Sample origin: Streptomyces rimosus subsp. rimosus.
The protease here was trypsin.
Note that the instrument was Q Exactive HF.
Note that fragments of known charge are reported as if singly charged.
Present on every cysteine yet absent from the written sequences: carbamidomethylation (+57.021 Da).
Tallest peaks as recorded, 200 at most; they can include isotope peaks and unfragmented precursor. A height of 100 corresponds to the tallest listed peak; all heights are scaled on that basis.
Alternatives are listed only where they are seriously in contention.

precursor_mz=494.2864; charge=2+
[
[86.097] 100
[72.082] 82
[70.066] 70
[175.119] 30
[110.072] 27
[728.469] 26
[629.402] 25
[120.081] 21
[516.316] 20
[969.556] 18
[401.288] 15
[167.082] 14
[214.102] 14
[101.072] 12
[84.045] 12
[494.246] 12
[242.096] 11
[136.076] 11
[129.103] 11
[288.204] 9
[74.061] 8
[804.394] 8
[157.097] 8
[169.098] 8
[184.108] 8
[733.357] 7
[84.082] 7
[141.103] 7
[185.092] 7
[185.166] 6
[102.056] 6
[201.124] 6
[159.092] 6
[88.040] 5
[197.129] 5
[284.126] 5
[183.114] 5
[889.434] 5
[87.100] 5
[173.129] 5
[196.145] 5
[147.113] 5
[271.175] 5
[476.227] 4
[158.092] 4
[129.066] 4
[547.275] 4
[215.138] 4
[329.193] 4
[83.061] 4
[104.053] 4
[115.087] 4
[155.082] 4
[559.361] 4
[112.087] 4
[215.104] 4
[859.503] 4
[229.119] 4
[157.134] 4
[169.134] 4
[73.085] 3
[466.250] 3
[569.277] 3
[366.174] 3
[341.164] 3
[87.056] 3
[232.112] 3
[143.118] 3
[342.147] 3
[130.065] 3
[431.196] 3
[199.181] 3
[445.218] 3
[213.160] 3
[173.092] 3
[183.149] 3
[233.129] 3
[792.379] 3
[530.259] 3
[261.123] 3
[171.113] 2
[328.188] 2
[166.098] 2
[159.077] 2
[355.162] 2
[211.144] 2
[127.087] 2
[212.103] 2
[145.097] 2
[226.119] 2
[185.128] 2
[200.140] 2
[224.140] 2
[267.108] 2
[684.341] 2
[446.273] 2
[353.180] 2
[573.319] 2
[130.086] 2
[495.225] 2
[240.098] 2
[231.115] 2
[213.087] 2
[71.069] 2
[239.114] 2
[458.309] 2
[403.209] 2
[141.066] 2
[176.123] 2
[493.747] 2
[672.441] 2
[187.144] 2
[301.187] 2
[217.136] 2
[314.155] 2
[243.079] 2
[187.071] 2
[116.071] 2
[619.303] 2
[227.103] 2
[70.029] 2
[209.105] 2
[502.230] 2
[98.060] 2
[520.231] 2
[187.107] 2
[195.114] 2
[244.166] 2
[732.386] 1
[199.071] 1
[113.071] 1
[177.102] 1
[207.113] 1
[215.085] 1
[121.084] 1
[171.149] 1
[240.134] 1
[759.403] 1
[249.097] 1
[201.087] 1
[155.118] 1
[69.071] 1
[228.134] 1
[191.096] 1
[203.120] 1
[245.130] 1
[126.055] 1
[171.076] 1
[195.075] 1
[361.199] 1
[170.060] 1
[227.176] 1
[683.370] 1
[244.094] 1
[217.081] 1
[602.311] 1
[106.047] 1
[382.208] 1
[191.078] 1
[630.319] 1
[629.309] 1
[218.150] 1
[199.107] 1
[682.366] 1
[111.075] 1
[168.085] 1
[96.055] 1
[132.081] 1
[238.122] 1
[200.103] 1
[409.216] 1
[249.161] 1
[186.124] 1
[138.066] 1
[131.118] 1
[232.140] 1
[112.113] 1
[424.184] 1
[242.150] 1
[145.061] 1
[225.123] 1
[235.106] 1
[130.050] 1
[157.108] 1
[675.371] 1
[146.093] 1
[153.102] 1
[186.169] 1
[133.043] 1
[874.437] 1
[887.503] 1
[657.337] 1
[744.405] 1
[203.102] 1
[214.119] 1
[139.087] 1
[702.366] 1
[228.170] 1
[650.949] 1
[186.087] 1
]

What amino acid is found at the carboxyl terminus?
The residue is arginine (R).

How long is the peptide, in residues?
8 residues long.

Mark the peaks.
* 86.097 = imm L/I
* 72.082 = imm V
* 175.119 = y(1)
* 728.469 = y(6)
* 629.402 = y(5)
* 516.316 = y(4)
* 401.288 = y(3)
* 101.072 = a(1)
* 84.045 = imm Q-17
* 242.096 = b(2)-18
* 288.204 = y(2)
* 185.166 = internal VL-28
* 201.124 = internal LD-28
* 88.040 = imm D
* 87.100 = imm L/I M+1
* 271.175 = y(2)-17
* 158.092 = y(1)-17
* 104.053 = imm M
* 112.087 = imm R-17
* 859.503 = y(7)
* 229.119 = internal LD
* 73.085 = imm V M+1
* 569.277 = b(5)-18
* 341.164 = b(3)-18
* 232.112 = a(2)
* 342.147 = b(3)-17
* 199.181 = internal LL-28
* 213.160 = internal VL
* 328.188 = internal VLD
* 231.115 = internal MV
* 176.123 = y(1) M+1
* 243.079 = b(2)-17
* 203.120 = internal MV-28
* 227.176 = internal LL
* 682.366 = b(6)-18
* 157.108 = y(1)-18
* 186.169 = internal VL-28 M+1

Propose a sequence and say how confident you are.
QMVLDLLR
Certainty: confident